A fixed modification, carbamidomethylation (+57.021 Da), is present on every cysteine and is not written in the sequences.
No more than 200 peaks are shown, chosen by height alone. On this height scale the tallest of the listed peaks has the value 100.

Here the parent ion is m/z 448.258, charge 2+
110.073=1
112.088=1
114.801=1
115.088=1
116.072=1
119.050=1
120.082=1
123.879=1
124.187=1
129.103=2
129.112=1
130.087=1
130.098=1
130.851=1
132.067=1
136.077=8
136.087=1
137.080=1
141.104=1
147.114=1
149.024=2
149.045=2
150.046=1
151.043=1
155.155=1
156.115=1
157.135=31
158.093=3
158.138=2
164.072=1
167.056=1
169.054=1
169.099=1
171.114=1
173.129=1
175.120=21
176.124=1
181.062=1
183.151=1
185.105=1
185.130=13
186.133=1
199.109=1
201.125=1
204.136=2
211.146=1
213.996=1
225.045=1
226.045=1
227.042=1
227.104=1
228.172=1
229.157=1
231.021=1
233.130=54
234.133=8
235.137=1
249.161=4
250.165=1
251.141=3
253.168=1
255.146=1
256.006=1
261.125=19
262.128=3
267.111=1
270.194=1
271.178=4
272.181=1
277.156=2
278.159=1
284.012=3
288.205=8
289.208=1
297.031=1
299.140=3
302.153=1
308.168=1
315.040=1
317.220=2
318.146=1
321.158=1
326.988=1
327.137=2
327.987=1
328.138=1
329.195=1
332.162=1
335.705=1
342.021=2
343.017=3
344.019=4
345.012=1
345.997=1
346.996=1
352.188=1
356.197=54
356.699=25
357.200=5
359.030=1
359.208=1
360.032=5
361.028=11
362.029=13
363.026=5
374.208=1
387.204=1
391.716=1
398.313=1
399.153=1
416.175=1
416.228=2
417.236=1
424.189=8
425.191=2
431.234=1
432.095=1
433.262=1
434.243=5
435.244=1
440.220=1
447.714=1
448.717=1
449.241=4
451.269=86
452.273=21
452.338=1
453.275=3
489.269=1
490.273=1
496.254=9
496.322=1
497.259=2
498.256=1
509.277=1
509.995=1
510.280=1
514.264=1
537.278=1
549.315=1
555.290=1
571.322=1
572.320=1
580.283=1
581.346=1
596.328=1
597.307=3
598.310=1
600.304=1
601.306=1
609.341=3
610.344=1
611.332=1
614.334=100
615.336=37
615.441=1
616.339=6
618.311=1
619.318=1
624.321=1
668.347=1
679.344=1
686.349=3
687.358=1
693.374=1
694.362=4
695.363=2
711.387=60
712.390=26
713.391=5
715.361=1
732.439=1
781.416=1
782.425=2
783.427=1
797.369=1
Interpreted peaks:
- y4, 614.33
- y3, 451.27
- y5, 711.39
- y5^2, 356.20
- int(PY-CO), 233.13
- y4 M+1, 615.34
- a2, 157.14
- y5 M+1, 712.39
- y5^2 M+1, 356.70
- y3 M+1, 452.27
- y1, 175.12
- int(PY), 261.13
- b2, 185.13
- int(PY-CO) M+1, 234.13
- int(PYY), 424.19
- y2, 288.21
- imm Y, 136.08
- y4 M+2, 616.34
- y5 M+2, 713.39
- y3-NH3, 434.24
- y5^2 M+2, 357.20
- y5-NH3, 694.36
- y2-NH3, 271.18
- int(YL-CO), 249.16
- int(PY) M+1, 262.13
- y4-NH3, 597.31
- int(YY-CO), 299.14
- y3 M+2, 453.28
- y1-NH3, 158.09
- int(YL), 277.16
- int(YY), 327.14
- a2 M+1, 158.14
- y6, 782.43
- int(PYY) M+1, 425.19
- y5-NH3 M+1, 695.36
- int(PYYL), 537.28
- y1 M+1, 176.12
- y6 M+1, 783.43
- b2 M+1, 186.13
- y4-NH3 M+1, 598.31
- y2 M+1, 289.21
- imm R-NH3, 112.09
- int(AP-CO), 141.10
- y3-NH3 M+1, 435.24
- int(AP), 169.10
- y2-H2O, 270.19
- y6^2, 391.72
- y2-NH3 M+1, 272.18
- int(YYL), 440.22
- y3-H2O, 433.26
- imm Y M+1, 137.08
- int(PY-CO) M+2, 235.14
- int(YL-CO) M+1, 250.17
- int(YY) M+1, 328.14
- int(APY), 332.16
- int(YL) M+1, 278.16
ID: LAPYYLR
Assignment confidence: firm
Modified residues: none
Bonds covered: 6 of 6
Precursor neutral mass: 894.501 Da
Order not fixed by the main ion series: none

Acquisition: The sample was sourced from Homo sapiens. Method used for fragmentation: HCD.